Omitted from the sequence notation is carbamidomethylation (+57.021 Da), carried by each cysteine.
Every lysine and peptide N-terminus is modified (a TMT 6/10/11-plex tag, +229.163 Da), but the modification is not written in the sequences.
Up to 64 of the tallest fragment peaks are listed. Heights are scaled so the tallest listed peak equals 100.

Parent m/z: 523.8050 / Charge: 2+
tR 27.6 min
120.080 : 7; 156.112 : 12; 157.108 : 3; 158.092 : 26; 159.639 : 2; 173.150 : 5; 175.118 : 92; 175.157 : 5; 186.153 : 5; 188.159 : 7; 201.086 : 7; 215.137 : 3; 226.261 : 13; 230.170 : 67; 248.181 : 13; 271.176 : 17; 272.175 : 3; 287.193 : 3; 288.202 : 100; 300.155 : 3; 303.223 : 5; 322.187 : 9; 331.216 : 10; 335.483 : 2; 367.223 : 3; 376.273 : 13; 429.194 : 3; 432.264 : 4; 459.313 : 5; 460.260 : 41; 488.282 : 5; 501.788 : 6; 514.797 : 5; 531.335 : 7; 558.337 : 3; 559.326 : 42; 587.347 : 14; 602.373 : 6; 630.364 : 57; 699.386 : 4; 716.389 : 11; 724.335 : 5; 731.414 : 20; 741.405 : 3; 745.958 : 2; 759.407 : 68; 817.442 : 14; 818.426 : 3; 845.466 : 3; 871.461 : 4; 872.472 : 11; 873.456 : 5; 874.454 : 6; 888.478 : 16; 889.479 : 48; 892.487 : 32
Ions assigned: 157.108 [y1-H2O] | 158.092 [y1-NH3] | 175.118 [y1] | 201.086 [internal AE] | 230.170 [cleaved tag] | 271.176 [y2-NH3] | 288.202 [y2] | 300.155 [internal EVA] | 303.223 [a1] | 331.216 [b1] | 429.194 [internal EVAE] | 432.264 [a2] | 460.260 [b2] | 488.282 [y4] | 514.797 [p-H2O²⁺] | 531.335 [a3] | 559.326 [b3] | 587.347 [y5] | 602.373 [a4] | 630.364 [b4] | 716.389 [y6] | 731.414 [a5] | 759.407 [b5]
Plausible peptides:
1) TEVAELR	0.99
Chemical formula: C42[13C]4H80N11[15N]O15
Error: -1.5 ppm
Explained intensity: 69%
Bonds covered: 6 of 6
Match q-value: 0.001
Organism: Homo sapiens
Stretches of unproven order: none

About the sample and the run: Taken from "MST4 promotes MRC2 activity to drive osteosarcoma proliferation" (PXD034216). Sample organism: Homo sapiens. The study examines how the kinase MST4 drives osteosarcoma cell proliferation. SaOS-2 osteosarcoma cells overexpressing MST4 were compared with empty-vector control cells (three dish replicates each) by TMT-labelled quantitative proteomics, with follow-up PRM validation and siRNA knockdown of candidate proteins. Recorded for this sample: strain: SaOS-2; material: osteosarcoma cells; tmt mix: MST4 overexpression and empty vector control, three replicates each. The peptides result from digestion with trypsin. Precursors were fragmented using HCD; instrument: Orbitrap Fusion.